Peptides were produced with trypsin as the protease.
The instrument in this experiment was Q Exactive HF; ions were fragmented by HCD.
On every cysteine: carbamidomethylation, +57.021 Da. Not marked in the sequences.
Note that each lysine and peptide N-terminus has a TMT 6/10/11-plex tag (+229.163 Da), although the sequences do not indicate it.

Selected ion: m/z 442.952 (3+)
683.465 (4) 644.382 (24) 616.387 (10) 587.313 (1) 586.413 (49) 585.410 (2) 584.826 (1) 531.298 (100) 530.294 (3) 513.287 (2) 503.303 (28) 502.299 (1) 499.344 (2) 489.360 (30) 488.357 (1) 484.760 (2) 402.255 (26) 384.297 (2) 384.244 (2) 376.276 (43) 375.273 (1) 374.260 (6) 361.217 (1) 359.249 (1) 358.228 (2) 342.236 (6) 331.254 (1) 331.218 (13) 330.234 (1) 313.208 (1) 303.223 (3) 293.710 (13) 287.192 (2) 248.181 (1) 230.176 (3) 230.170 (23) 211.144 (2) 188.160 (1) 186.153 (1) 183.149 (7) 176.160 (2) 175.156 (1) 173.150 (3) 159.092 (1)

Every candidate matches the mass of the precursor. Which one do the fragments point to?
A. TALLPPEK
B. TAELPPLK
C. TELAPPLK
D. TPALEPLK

Best fit: B

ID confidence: 99%
Marked peaks: 531.30 [b3]; 586.41 [y3]; 376.28 [y1]; 489.36 [y2]; 503.30 [a3]; 402.26 [b2]; 644.38 [b4]; 230.17 [whole tag]; 331.22 [b1]; 293.71 [y3++]; 616.39 [a4]; 183.15 [internal LP-CO]; 374.26 [a2]; 342.24 [y4++]; 683.47 [y4]; 303.22 [a1]; 211.14 [internal LP]; 384.24 [b2-H2O]; 513.29 [b3-H2O]; 359.25 [y1-NH3]